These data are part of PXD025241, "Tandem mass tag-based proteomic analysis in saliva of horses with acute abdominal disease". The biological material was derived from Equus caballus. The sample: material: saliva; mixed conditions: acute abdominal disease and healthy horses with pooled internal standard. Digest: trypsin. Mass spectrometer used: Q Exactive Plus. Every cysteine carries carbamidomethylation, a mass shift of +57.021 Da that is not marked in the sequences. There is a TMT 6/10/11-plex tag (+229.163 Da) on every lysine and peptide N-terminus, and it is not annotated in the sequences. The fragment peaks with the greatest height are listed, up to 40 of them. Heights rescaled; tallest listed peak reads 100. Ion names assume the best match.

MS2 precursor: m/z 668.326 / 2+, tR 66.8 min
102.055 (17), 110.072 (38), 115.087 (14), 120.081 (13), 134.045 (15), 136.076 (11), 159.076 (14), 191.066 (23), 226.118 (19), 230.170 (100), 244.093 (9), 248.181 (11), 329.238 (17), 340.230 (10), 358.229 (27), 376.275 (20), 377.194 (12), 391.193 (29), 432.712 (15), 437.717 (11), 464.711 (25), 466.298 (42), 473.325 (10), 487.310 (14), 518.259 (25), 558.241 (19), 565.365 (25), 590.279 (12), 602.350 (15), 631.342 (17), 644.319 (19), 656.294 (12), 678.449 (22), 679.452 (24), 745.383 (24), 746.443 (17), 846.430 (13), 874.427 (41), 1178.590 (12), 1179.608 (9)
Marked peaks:
102.055  imm(E)
134.045  y1
191.066  y2
230.170  tag ion
244.093  y3-H2O
358.229  b1
518.259  b2
631.342  b3
745.383  b4
846.430  a5
874.427  b5
Proposed sequence: QCINEISAGD
P(correct): 99%
PTMs: only the fixed ones
Formula: C51[13C]4H91N14[15N]O21S
Explained intensity: 38%
Bond coverage: 7 of 9
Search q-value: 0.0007
Species: Equus caballus
Peptide ends: one end was not made by the enzyme
Order taken from the database: I6-A8